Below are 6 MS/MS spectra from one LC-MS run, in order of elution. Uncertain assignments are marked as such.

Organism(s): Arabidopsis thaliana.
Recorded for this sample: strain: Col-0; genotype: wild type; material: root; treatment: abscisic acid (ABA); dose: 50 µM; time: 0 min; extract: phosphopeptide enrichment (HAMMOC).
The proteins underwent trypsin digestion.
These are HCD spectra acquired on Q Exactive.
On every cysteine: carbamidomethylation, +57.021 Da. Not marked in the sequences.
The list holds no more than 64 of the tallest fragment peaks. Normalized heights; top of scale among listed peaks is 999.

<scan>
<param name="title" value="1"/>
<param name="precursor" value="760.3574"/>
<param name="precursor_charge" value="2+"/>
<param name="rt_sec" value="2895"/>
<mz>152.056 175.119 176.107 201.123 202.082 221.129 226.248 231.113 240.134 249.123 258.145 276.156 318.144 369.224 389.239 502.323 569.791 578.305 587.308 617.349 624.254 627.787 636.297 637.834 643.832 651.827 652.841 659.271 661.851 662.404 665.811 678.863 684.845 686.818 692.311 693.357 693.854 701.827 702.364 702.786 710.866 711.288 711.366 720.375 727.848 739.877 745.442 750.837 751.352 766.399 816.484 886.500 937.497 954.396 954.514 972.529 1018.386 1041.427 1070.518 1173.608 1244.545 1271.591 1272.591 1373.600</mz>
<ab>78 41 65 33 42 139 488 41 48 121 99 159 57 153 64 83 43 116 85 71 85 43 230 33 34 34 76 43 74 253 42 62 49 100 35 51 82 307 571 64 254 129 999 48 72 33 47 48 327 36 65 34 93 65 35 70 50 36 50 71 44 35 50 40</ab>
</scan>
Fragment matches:
- 276.156: y2
- 389.239: y3
- 502.323: y4
- 617.349: y5
- 745.442: y6
- 816.484: y7
- 1070.518: y9
- 1271.591: y11
- 636.297: y11^2+
- 686.818: y12^2+
- 249.123: b2
- 1018.386: b9
- 1244.545: b11
- 1373.600: b12
- 258.145: y2-18
- 972.529: y9-98
- 1173.608: y11-98
- 587.308: y11-98^2+
- 627.787: y11-17^2+
- 637.834: y12-98^2+
- 231.113: b2-18
- 318.144: b3-18
- 221.129: a2
- 711.366: precursor-98^2+
- 751.352: precursor-18^2+
- 202.082: int. SN
- 1272.591: y11 13C
Sequence: FTSNSS[+79.9663]AKDLLEK
ID confidence: 50%
Other possibilities: FTSNS[+79.9663]SAKDLLEK, probability 50%
The doubt is over which residue is modified.
Precursor neutral mass: 1518.700 Da

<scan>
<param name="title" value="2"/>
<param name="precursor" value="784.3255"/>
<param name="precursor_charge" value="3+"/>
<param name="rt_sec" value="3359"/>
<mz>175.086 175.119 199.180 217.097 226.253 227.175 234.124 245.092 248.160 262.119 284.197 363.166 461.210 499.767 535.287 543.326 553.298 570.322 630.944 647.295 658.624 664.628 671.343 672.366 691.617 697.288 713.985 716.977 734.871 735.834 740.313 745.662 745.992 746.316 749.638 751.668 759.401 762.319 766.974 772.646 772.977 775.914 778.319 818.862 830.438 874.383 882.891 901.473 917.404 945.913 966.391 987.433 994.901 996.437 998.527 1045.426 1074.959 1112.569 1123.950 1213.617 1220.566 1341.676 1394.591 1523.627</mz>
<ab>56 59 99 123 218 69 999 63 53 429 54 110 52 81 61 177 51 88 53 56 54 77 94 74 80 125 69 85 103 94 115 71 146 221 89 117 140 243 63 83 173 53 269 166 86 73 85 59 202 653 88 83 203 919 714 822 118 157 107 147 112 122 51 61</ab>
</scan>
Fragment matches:
- 248.160: y2
- 1394.591: y11
- 1523.627: y12
- 762.319: y12^2+
- 818.862: y13^2+
- 882.891: y14^2+
- 966.391: y15^2+
- 994.901: y16^2+
- 1045.426: y17^2+
- 697.288: y17^3+
- 262.119: b2
- 363.166: b3
- 874.383: y14-17^2+
- 917.404: y15-98^2+
- 945.913: y16-98^2+
- 996.437: y17-98^2+
- 245.092: b2-17
- 234.124: a2
- 751.668: precursor-98^3+
- 778.319: precursor-18^3+
Sequence: NFTGS[+79.9663]QIEEEEEDREETTK
ID confidence: 90%
Mods: phosphorylation on S5; Precursor neutral mass: 2349.955 Da
Likely interfering peptide: IIGATNPAASEPGTIR [z=2] - y1 175.119, b2 227.175, b3 284.197, y5 543.326, b6 570.322, y6 672.366, y7 759.401, y8 830.438, y9 901.473, y10 998.527, y11 1112.569, y12 1213.617, y14 1341.676

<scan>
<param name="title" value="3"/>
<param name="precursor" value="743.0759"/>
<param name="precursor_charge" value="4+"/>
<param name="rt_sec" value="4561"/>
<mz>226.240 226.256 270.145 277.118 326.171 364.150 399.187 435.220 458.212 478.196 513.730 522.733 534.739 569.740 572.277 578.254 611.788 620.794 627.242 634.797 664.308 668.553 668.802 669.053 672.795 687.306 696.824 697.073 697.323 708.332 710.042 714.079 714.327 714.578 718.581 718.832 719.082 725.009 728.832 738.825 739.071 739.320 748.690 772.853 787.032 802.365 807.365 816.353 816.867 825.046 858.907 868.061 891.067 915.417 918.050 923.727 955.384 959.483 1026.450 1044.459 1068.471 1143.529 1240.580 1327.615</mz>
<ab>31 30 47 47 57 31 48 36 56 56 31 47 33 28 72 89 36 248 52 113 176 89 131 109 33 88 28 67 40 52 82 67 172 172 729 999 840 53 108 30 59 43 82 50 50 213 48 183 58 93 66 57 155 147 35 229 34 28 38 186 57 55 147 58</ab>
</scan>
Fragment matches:
- 435.220: y4
- 572.277: y5
- 687.306: y6
- 816.353: y7
- 915.417: y8
- 458.212: y8^2+
- 1044.459: y9
- 522.733: y9^2+
- 1143.529: y10
- 1240.580: y11
- 620.794: y11^2+
- 1327.615: y12
- 664.308: y12^2+
- 728.832: y13^2+
- 802.365: y14^2+
- 858.907: y15^2+
- 725.009: y19^3+
- 748.690: y20^3+
- 787.032: y21^3+
- 825.046: y22^3+
- 868.061: y23^3+
- 923.727: y24^3+
- 627.242: b11^2+
- 611.788: y11-18^2+
- 270.145: b3-98
- 399.187: b4-98
- 513.730: b10-98^2+
- 578.254: b11-98^2+
- 634.797: b12-98^2+
- 708.332: b13-98^2+
- 772.853: b14-98^2+
- 1068.471: b19-18^2+
- 718.581: precursor-98^4+
- 738.825: precursor-17^4+
- 277.118: int. FE
- 326.171: int. PVE
- 364.150: int. FES
- 718.832: precursor-98^4+ 13C
- 719.082: precursor-98^4+ 13C2
- 739.071: precursor-17^4+ 13C
- 739.320: precursor-17^4+ 13C2
Sequence: SLS[+79.9663]ENDAGRNELFESPVEVEDHNSSK
ID confidence: 50%
Other possibilities: S[+79.9663]LSENDAGRNELFESPVEVEDHNSSK, probability 45%
The doubt is over which residue is modified.
Precursor neutral mass: 2968.274 Da

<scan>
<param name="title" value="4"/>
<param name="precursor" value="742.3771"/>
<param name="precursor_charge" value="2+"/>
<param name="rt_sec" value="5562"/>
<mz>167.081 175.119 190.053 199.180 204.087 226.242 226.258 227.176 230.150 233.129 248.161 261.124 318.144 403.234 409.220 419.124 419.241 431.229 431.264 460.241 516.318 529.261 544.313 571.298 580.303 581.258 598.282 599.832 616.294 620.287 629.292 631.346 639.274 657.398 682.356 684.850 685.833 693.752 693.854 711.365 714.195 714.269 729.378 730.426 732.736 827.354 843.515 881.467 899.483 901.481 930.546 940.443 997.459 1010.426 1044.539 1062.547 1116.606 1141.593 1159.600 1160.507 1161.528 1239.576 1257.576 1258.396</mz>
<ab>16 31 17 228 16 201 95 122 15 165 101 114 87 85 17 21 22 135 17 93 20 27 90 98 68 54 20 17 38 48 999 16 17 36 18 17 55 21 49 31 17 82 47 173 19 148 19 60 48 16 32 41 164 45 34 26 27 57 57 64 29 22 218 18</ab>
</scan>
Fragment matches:
- 248.161: y2
- 460.241: y4
- 714.269: y6
- 827.354: y7
- 940.443: y8
- 997.459: y9
- 1257.576: y11
- 629.292: y11^2+
- 685.833: y12^2+
- 227.176: b2
- 544.313: b5
- 657.398: b6
- 230.150: y2-18
- 529.261: y5-98
- 616.294: y6-98
- 729.378: y7-98
- 899.483: y9-98
- 1062.547: y10-98
- 1159.600: y11-98
- 1239.576: y11-18
- 580.303: y11-98^2+
- 620.287: y11-18^2+
- 199.180: a2
- 516.318: a5
- 233.129: int. PY-28
- 261.124: int. PY
- 318.144: int. PYG
- 431.229: int. LPYG
- 631.346: int. PYGIIS
Sequence: ILPYGIISS[+79.9663]PDTK
ID confidence: 90%
Other possibilities: ILPYGIIS[+79.9663]SPDTK, probability 10%
The doubt is over which residue is modified.
Mods: phosphorylation on S9; Precursor neutral mass: 1482.740 Da

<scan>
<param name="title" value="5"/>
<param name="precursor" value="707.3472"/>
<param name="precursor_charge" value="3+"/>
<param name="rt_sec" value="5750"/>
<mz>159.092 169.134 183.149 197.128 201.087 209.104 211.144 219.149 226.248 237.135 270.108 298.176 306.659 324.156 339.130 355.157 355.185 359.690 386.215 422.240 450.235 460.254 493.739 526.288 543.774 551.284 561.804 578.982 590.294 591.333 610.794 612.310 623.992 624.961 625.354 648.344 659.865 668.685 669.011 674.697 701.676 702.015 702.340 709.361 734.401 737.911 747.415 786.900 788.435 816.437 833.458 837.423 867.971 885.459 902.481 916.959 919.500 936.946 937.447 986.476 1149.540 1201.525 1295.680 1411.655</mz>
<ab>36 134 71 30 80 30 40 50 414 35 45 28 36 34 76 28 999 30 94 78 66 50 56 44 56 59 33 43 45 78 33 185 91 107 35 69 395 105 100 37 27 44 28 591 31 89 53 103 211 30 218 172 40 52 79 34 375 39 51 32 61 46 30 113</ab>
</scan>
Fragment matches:
- 386.215: y4
- 612.310: y6
- 306.659: y6^2+
- 709.361: y7
- 355.185: y7^2+
- 919.500: y9
- 460.254: y9^2+
- 734.401: y14^2+
- 833.458: y16^2+
- 916.959: y17^2+
- 201.087: b2
- 1201.525: b11
- 1411.655: b13
- 902.481: y9-17
- 867.971: y17-98^2+
- 270.108: b3-18
- 169.134: int. VP-28
- 183.149: int. PI-28
- 197.128: int. VP
- 209.104: int. AH
- 211.144: int. PI
- 237.135: int. HV
- 324.156: int. PPE
- 648.344: int. PTQLAH
Sequence: [+42.0106]-ASSS[+79.9663]PTQLAHVPIPPEPGGR
ID confidence: 90%
Mods: acetylation on the N-terminus and phosphorylation on S4; Precursor neutral mass: 2119.020 Da

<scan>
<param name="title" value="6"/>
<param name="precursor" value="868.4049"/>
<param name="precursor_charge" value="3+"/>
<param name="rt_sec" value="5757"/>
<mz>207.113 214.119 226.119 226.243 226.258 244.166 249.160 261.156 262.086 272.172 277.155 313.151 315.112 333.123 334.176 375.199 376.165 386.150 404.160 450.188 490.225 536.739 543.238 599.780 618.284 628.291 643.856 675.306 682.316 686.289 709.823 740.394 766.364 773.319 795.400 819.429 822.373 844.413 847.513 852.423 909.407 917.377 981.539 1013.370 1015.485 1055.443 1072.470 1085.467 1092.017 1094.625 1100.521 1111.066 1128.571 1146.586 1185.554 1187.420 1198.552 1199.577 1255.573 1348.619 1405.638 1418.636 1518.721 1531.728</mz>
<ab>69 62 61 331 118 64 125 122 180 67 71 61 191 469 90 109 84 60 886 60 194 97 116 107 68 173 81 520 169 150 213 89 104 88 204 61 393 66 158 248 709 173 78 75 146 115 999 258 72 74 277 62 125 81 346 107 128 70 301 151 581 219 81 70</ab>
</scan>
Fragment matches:
- 261.156: y2
- 375.199: y3
- 490.225: y4
- 618.284: y5
- 675.306: y6
- 822.373: y7
- 909.407: y8
- 1072.470: y9
- 536.739: y9^2+
- 1185.554: y10
- 1348.619: y11
- 1405.638: y12
- 1518.721: y13
- 1100.521: y22^2+
- 262.086: b2
- 333.123: b3
- 404.160: b4
- 686.289: b8
- 773.319: b9
- 917.377: b11
- 1085.467: b13
- 1198.552: b14
- 1255.573: b15
- 1418.636: b16
- 1531.728: b17
- 1055.443: y9-17
- 315.112: b3-18
- 386.150: b4-18
- 376.165: a4
- 226.119: int. APG
- 249.160: int. YI-28
- 277.155: int. YI
- 313.151: int. SGPA
- 334.176: int. LGY
Sequence: CTAAPGGASSGPALGYIYSFGQDNNK
ID confidence: 90%
Mods: only the fixed ones; Precursor neutral mass: 2602.193 Da